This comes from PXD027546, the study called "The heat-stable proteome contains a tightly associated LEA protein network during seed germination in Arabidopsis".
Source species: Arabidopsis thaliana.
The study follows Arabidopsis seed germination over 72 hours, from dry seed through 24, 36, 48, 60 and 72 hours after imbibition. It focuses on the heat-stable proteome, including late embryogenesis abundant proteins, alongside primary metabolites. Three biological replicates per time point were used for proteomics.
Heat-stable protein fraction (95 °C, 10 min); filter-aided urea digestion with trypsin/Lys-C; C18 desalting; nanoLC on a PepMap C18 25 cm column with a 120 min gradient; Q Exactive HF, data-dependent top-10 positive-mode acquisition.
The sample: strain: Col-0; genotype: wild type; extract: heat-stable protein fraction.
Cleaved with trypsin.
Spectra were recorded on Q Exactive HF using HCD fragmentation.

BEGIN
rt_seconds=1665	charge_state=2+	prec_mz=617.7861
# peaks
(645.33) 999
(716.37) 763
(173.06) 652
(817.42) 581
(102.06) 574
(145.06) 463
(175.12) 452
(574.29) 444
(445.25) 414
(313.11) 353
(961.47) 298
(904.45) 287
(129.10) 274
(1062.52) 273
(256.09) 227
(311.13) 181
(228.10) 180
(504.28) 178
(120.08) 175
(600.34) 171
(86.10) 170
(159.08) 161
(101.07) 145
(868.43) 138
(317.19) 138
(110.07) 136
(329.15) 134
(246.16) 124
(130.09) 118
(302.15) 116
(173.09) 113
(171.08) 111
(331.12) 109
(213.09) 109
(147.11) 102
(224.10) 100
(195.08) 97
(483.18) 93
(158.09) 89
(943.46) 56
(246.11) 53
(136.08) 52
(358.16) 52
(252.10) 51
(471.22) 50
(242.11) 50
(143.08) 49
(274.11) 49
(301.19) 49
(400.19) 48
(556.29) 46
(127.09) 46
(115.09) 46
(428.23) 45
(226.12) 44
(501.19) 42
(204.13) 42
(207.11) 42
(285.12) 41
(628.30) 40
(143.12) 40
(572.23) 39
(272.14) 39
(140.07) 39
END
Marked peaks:
645.33 y_6
716.37 y_7
173.06 b_1
817.42 y_8
102.06 imm E
145.06 a_1
175.12 y_1
574.29 y_5
445.25 y_4
313.11 b_3-H2O
961.47 y_10
904.45 y_9
1062.52 y_11
256.09 b_2-H2O
311.13 int(AEQ-H2O)
159.08 int(TG)
101.07 imm Q
317.19 y_3
329.15 int(AEQ)
246.16 y_2
173.09 int(TA)
331.12 b_3
158.09 y_1-NH3
943.46 y_10-H2O
246.11 a_2
143.08 int(AA)
274.11 b_2
115.09 int(AA-CO)
428.23 y_4-NH3
501.19 b_5-H2O
628.30 y_6-NH3
572.23 b_6-H2O
Sequence: [+43.0058]-ETGSTAAEQAAR (confidence 0.90)
Mods: carbamylation on the N-terminus
Matched intensity: 74%
Bonds covered: 11 of 11
Measured neutral mass: 1233.558 Da
Residues whose order the peaks leave open: none